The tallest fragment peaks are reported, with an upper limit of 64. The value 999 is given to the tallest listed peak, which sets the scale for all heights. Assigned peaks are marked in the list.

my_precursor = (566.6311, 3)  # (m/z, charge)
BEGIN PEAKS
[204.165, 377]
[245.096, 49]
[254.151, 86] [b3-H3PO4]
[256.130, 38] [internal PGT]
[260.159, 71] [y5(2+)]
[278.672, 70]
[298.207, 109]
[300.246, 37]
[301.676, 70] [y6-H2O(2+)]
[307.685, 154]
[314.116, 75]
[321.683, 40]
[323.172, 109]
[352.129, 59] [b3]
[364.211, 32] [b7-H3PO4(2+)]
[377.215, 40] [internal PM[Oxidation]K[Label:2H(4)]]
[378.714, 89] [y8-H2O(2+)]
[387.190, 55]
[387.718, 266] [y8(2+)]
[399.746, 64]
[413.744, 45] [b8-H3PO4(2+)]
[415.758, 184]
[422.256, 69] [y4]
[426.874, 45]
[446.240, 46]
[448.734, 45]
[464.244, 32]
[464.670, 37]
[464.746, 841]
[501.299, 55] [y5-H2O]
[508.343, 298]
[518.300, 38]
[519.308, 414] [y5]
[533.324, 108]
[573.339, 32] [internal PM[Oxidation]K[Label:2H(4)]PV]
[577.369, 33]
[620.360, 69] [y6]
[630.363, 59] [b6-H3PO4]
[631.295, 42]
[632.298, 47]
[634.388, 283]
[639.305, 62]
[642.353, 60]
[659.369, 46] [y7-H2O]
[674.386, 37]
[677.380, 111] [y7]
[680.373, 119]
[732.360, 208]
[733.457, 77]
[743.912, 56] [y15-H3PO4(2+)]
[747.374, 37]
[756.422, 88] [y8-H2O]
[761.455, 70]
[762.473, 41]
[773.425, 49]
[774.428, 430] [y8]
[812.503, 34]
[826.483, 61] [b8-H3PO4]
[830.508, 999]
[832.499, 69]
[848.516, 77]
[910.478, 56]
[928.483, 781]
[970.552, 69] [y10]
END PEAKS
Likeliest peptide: LAS[Phospho]PM[Oxidation]K[Label:2H(4)]PVPGTPPSSK[Label:2H(4)]
Estimated probability: 99%
Other possibilities: -
Modified residues: phosphorylation on S3, oxidation on M5, a SILAC label on K6 and a SILAC label on K16
Molecular formula: C71H113[2H]8N18O25PS
Calculated mass: 1696.8711 Da
Mass error: +0.2 ppm
Intensity explained: 28%
Bonds covered: 7 of 15
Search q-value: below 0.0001
Protein match: Mediator of RNA polymerase II transcription subunit 1 (MED1, Q15648)
Protein's organism: Homo sapiens
Precursor neutral mass: 1696.871 Da

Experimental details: The sample derives from Homo sapiens. Recorded for this sample: strain: Jurkat (CD22BBz CAR clone) co-incubated with NALM6; material: cells; time: 15 min co-incubation; extract: phosphopeptides (TiO2 and Fe-NTA enrichment); fraction: high pH fraction 5. Digested with trypsin. Fragmentation by HCD; spectra measured on Q Exactive HF-X.